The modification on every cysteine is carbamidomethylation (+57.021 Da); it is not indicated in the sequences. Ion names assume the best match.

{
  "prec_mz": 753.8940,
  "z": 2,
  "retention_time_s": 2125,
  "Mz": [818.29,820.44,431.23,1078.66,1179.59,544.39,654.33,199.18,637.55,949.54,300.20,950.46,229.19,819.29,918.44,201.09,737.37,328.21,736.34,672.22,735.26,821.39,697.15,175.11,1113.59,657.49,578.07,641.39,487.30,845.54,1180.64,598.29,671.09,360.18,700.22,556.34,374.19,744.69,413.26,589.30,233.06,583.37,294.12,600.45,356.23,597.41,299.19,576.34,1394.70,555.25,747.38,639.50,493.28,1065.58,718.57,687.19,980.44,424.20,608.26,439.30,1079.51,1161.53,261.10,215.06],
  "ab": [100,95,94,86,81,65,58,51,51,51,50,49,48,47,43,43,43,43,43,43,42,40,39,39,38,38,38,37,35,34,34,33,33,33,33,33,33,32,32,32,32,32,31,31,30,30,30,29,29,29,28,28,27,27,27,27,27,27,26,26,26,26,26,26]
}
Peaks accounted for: 820.44 y7; 431.23 y4; 1078.66 y9; 1179.59 y10; 544.39 y5; 949.54 y8; 300.20 a3; 229.19 b2; 201.09 a2; 328.21 b3; 821.39 y7 isotope; 175.11 y1; 657.49 y6; 1180.64 y10 isotope; 374.19 y3; 744.69 prec-H2O(2+); 413.26 y4-H2O; 356.23 y3-H2O; 1079.51 y9 isotope; 1161.53 y10-H2O
Top candidate: IDVTEEYLLGAQR
ID confidence: near certain, 99%
Other contenders: nothing close
Modified residues: none; Formula: C66H107N17O23; Monoisotopic mass: 1505.7726 Da; Cleavages seen: 10 of 12; Precursor neutral mass: 1505.773 Da; Residues whose order the peaks leave open: I1-D2, A11-Q12

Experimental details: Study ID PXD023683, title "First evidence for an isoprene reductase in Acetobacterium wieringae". Sample conditions: organism: enrichment culture (Acetobacterium wieringae and Comamonas sp.); material: cells; medium: H2/bicarbonate minimal medium; treatment: isoprene; time: 10 days. The digesting enzyme was trypsin. The instrument in this experiment was Orbitrap Fusion Lumos; ions were fragmented by HCD. Fragment m/z values are accurate only to about 0.5.